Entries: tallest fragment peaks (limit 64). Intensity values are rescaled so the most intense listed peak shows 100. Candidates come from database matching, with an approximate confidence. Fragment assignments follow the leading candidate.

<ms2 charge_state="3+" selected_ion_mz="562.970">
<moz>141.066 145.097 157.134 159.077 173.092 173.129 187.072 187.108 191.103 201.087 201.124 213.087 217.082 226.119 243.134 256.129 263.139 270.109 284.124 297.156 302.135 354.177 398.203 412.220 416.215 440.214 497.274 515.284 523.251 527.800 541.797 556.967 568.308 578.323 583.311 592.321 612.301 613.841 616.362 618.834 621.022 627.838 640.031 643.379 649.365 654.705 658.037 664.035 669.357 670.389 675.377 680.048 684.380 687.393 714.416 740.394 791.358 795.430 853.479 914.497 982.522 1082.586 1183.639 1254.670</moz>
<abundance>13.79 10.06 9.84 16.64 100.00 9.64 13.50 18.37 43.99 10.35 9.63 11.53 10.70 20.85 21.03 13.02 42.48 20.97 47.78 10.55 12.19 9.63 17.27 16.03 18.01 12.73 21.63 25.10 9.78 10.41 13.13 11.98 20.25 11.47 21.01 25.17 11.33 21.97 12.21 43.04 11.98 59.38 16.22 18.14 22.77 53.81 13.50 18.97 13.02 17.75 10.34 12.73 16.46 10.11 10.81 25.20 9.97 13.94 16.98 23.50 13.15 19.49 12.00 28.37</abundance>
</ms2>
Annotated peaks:
191.10: y2+
187.07: b2+
416.22: b4+
515.28: b5+
643.38: b6+
1082.59: b11+
541.80: b11++
1183.64: b12+
592.32: b12++
1254.67: b13+
627.84: b13++
684.38: b14++
173.09: y2-H2O+
302.14: y3-H2O+
297.16: b3-H2O+
398.20: b4-H2O+
497.27: b5-H2O+
583.31: b12-H2O++
618.83: b13-H2O++
675.38: b14-H2O++
740.39: b15-NH3++
159.08: a2+
556.97: p-H2O+++
173.13: internal TV-CO
201.09: internal EA
201.12: internal TV
213.09: internal PD
243.13: internal LE
270.11: internal GPD
Candidate peptides:
#1 ADKTVKGPDGLTALEAT	0.99
Modifications: none; Theoretical neutral mass: 1685.8836 Da; Backbone bonds with an ion: 9 of 16; From protein: Myotrophin (Mtpn, P62774); Residues: 92-108; Protein's organism: Mus musculus; Residues the ladder does not order: A1-D2, K3-T4, G7-L11, A16-T17

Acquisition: Digestion protocol: none (no protease). The mass spectrometer was Q Exactive.